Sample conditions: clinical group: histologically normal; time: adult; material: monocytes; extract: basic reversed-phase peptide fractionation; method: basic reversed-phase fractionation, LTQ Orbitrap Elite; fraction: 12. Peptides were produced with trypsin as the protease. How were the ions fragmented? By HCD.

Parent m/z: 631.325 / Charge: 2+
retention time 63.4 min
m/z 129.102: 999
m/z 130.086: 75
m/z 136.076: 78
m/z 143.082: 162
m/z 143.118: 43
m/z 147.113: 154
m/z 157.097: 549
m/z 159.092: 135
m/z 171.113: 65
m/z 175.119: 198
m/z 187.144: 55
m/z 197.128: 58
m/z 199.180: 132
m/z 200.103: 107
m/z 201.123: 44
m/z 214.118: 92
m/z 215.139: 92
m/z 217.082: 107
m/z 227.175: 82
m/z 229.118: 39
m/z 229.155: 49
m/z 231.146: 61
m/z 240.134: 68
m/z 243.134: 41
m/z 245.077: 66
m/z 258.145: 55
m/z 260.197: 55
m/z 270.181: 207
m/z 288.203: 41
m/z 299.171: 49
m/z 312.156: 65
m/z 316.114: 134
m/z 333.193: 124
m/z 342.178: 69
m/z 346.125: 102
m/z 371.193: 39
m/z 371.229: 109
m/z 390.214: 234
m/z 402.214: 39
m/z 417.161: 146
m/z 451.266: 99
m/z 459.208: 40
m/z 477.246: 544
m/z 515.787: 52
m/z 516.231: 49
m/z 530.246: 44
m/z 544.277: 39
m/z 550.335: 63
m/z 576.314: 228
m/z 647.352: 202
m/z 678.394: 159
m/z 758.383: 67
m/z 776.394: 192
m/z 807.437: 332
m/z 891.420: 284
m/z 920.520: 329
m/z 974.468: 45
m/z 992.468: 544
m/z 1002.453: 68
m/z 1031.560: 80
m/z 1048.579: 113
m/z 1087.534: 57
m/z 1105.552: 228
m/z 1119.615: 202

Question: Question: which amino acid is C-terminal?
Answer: K (lysine).

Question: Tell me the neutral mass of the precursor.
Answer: Result 1260.635 Da; calc: (m/z − 1.00728) × 2.

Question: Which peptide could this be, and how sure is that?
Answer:
1. [Carbamyl]-ILTDEAVSGWK - 99%

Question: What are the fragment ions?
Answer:
y1	147.113
y2	333.193
y3	390.214
y4	477.246
y5	576.314
y6	647.352
y7	776.394
y8	891.420
y9	992.468
y10	1105.552
b1	157.097
b2	270.181
b3	371.229
y1-NH3	130.086
y7-H2O	758.383
y10-H2O	1087.534
y10-H2O++	544.277
a1	129.102
int(AV-CO)	143.118
int(AV)	171.113
int(LT-CO)	187.144
int(LT-H2O)	197.128
int(LT)	215.139
int(TD)	217.082
int(AVS-H2O)	240.134
int(DE)	245.077
int(AVS)	258.145
int(DEA)	316.114
int(TDE)	346.125
int(TDEA)	417.161
int(LTDE)	459.208
immonium W	159.092

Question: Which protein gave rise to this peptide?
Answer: Ubiquitin carboxyl-terminal hydrolase 9X (USP9X, Q93008), residues 131 to 141.

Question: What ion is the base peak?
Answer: Ion: a1. m/z: 129.102. Corresponds to the first residue (I), charge 1+, minus CO.

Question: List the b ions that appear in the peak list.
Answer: b1, b2 and b3.

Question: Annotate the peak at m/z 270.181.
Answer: m/z 270.181 is identified as b2, representing the first 2 residues (IL), charge 1+.